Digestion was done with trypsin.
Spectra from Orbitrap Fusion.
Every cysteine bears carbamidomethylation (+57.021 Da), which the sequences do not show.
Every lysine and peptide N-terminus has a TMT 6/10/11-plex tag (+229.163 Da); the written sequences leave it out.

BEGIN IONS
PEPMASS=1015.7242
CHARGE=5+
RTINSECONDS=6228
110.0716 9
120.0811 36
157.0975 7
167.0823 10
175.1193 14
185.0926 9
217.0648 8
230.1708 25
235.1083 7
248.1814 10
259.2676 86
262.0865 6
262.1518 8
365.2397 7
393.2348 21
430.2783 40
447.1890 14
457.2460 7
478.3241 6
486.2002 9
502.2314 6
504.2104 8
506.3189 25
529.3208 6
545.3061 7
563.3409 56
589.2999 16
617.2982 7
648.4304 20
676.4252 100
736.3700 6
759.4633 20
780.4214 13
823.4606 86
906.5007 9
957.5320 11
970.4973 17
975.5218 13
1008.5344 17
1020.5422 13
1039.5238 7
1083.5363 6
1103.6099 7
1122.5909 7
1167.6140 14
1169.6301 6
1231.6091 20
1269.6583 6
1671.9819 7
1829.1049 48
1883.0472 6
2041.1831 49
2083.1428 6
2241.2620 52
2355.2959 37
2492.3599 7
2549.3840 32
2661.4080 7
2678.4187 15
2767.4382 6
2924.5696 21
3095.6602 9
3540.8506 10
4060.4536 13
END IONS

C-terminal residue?
Arginine, written R.

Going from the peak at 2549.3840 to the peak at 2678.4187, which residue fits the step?
The gap comes to 129.0347. The residue that fits is glutamate (E), residue mass 129.0426.

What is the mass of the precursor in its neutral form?
5073.585 Da; that is (m/z − 1.00728) times 5.

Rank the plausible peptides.
YIGIM[Oxidation]M[Oxidation]NFFGVPSFDGIFVEGHNAEPDKAQQIKEDAIAR (0.99)

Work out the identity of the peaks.
Imm-H (110.0716) | Imm-F (120.0811) | GV internal (157.0975) | PS-H2O internal (167.0823) | y1 (175.1193) | PS internal (185.0926) | tag ion (230.1708) | SF internal (235.1083) | M[Oxidation]N internal (262.0865) | a1 (365.2397) | b1 (393.2348) | y4 (430.2783) | PSFD internal (447.1890) | a2 (478.3241) | PSFDG internal (504.2104) | b2 (506.3189) | y5 (545.3061) | b3 (563.3409) | PSFDGI internal (617.2982) | a4 (648.4304) | b4 (676.4252) | b5-CH4SO (759.4633) | b5 (823.4606) | b6-CH4SO (906.5007) | b6 (970.4973) | y22³⁺ (975.5218) | b7-CH4SO (1020.5422) | b8-CH4SO (1167.6140) | b8 (1231.6091) | y12 (1829.1049) | y14 (2041.1831) | y16 (2241.2620) | y17 (2355.2959) | y18 (2492.3599) | y19 (2549.3840) | y20-NH3 (2661.4080) | y20 (2678.4187) | y22 (2924.5696) | y28 (3540.8506)

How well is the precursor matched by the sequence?
Expected m/z 1015.7268; deviation -2.6 ppm.

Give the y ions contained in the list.
y1, y4, y5, y12, y14, y16, y17, y18, y19, y20, y22 and y28.

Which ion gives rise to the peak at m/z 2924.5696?
That peak, m/z 2924.5696, is y22: the last 22 residues (FVEGHNAEPDKAQQIKEDAIAR), charge 1+.